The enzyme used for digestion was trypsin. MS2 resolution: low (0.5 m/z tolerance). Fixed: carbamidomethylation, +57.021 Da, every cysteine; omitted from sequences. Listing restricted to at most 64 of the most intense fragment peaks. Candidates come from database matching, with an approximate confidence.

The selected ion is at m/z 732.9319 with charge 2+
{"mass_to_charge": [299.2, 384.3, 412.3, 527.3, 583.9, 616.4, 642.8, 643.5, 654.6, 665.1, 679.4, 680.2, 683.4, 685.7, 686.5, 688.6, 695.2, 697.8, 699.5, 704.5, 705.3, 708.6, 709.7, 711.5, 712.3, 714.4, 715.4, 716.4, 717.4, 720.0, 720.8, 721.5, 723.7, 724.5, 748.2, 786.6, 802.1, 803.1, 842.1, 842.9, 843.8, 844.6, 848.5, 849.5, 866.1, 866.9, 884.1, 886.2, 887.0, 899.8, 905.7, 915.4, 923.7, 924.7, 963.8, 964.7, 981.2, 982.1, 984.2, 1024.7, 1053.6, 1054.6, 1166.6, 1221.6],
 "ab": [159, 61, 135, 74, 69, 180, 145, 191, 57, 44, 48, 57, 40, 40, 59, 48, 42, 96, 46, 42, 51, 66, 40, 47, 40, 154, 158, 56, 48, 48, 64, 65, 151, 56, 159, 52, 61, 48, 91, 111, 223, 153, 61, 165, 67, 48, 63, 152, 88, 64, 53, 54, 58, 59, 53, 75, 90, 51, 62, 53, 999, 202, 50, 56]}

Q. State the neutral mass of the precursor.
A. Applying (m/z − 1.00728) × 2 yields 1463.849 Da.

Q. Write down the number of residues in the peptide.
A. 14 amino acid residues.

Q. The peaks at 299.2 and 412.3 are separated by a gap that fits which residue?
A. The peaks are 113.1 apart, matching leucine or isoleucine (L/I) with residue mass 113.1.

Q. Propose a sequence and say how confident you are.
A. AQVIPLGGIPQFPK, very strong

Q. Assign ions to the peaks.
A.
| m/z | ion |
|---|---|
| 299.2 | b3 |
| 384.3 | a4 |
| 412.3 | b4 |
| 527.3 | y10^2 |
| 583.9 | y11^2 |
| 616.4 | y5 |
| 679.4 | b7 |
| 711.5 | y6-H2O |
| 786.6 | y7 |
| 849.5 | b9 |
| 1053.6 | y10 |
| 1054.6 | y10+i |
| 1221.6 | b12 |